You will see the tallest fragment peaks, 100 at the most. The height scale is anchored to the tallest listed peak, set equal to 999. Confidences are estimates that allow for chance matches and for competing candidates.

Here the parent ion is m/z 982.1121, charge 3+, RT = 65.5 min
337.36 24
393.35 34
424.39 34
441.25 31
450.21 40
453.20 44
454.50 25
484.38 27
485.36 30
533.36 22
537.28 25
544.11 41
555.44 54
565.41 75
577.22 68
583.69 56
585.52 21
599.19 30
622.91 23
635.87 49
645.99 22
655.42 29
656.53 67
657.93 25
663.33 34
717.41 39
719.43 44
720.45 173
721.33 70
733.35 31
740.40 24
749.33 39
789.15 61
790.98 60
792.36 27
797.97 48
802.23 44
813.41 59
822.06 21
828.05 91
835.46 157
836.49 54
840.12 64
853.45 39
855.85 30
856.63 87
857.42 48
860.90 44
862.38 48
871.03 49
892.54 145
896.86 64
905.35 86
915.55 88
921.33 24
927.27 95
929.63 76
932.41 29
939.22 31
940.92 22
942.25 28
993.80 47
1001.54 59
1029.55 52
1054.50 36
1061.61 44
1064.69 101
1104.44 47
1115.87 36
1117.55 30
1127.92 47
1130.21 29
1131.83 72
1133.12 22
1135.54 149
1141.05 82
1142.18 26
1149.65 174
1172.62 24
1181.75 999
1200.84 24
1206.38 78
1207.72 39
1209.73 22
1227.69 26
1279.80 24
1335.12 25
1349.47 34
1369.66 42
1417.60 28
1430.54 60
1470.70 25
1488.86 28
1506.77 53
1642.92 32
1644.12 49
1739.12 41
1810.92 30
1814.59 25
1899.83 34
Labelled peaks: [(663.33, "y5"), (720.45, "y6"), (835.46, "y7"), (892.54, "y8"), (1064.69, "y10"), (1135.54, "y11"), (1506.77, "y16"), (915.55, "y19++"), (1181.75, "y25++"), (905.35, "b20++"), (1117.55, "y11-H2O"), (565.41, "b6-H2O"), (719.43, "b8-H2O"), (721.33, "y6 M+1"), (836.49, "y7 M+1")]
Rank 1: IGDSPIPGSGAYADDTAGAAAATGDGDILM[Oxidation]R plus a sodium ion in place of a proton (+21.982 Da), site not determined
How sure: high
Measured neutral mass: 2943.314 Da

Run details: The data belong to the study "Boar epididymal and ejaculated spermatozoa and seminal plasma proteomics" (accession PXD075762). The sample derives from Sus scrofa domesticus. The sample: strain: Pietrain; material: epididymal spermatozoa; health: mature fertile; fraction: gel band 15; extract: SDS extraction, SDS-PAGE in-gel tryptic digest. Proteins were subjected to digestion with trypsin. Mass spectrometer LTQ Orbitrap Velos, fragmentation CID. Fragment m/z values are accurate only to about 0.5.